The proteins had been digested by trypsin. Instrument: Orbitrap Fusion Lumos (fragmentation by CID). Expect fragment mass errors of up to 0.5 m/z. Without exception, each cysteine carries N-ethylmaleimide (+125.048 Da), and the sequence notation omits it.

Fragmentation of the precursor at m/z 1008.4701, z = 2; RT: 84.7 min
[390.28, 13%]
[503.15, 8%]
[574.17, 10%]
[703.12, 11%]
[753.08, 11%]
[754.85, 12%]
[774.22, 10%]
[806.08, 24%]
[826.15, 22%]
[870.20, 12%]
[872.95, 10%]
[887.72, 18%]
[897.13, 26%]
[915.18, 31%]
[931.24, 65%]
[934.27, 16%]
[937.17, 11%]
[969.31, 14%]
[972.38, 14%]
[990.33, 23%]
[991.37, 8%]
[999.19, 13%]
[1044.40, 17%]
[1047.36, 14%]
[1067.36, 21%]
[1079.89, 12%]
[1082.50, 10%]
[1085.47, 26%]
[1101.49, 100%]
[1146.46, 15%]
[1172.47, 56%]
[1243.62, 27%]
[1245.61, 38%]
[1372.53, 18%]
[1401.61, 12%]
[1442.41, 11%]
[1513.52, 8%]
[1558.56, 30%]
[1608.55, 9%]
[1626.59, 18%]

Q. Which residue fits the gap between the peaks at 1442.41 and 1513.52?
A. Gap of 71.11 observed, consistent with residue mass 71.04 for alanine (A).

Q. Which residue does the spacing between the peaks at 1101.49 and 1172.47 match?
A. The step is 70.98; alanine (A) has residue mass 71.04 and matches it.

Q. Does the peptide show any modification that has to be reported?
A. No reportable modification.

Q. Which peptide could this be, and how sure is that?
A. AGTEVGEEAAGLCEAIQSR 0.99

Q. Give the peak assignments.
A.
390.28,y3+
503.15,y4+
574.17,y5+
703.12,y6+
826.15,b9-H2O+
915.18,b10+
931.24,y7+
972.38,b11+
999.19,precursor-H2O++
1044.40,y8+
1067.36,b12-H2O+
1085.47,b12+
1101.49,y9+
1172.47,y10+
1243.62,y11+
1372.53,y12+
1442.41,b14+
1513.52,b15+
1558.56,y14+
1608.55,b16-H2O+
1626.59,b16+

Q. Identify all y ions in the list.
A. y3, y4, y5, y6, y7, y8, y9, y10, y11, y12 and y14.

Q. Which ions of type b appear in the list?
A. b10, b11, b12, b14, b15 and b16.